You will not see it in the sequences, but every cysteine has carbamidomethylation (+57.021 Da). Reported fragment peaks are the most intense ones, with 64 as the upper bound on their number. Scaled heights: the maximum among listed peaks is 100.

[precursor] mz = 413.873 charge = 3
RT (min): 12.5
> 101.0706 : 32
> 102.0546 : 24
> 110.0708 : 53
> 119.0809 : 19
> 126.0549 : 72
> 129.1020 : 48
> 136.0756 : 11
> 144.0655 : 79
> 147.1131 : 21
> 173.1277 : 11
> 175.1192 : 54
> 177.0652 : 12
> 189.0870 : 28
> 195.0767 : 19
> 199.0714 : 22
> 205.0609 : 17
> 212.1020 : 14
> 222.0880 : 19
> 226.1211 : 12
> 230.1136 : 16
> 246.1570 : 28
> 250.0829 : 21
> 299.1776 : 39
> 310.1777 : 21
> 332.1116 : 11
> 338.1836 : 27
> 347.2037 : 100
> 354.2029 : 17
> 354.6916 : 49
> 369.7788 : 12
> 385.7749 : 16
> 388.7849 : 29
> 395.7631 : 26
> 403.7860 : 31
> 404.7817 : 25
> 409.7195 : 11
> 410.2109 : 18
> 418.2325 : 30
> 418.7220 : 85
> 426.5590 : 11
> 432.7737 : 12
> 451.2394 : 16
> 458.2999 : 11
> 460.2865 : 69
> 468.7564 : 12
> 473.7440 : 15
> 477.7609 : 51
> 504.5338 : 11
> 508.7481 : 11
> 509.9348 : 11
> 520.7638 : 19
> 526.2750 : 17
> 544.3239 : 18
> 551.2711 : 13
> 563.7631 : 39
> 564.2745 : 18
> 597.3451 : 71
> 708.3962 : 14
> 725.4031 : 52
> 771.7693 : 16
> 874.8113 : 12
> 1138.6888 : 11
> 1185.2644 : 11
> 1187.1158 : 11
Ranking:
  (+42.01)-ENTQQHITAR, probability 99%
Modifications: acetylation on the N-terminus; Formula: C50H82N18O19; Matched intensity: 52%; Protein match: Cathepsin G (CTSG, P08311); Taxon: Homo sapiens; Precursor neutral mass: 1238.597 Da; Order taken from the database: E1-N2, T3-Q4
Assigned peaks: {"y3": 347.2037, "y7-17^2": 418.7220, "a1": 144.0655, "y5": 597.3451, "y4": 460.2865, "y1": 175.1192, "immonium H": 110.0708, "y6": 725.4031, "y8^2": 477.7609, "y6-17^2": 354.6916, "y5^2": 299.1776, "immonium Q": 101.0706, "y7-18^2": 418.2325, "y2": 246.1570, "immonium E": 102.0546, "y6-18^2": 354.2029, "y9-17^2": 526.2750, "int. TQ": 230.1136, "int. TQ-18": 212.1020, "y8-18^2": 468.7564}

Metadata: The sample comes from Homo sapiens. Proteolysis was carried out with trypsin. Fragmentation: HCD.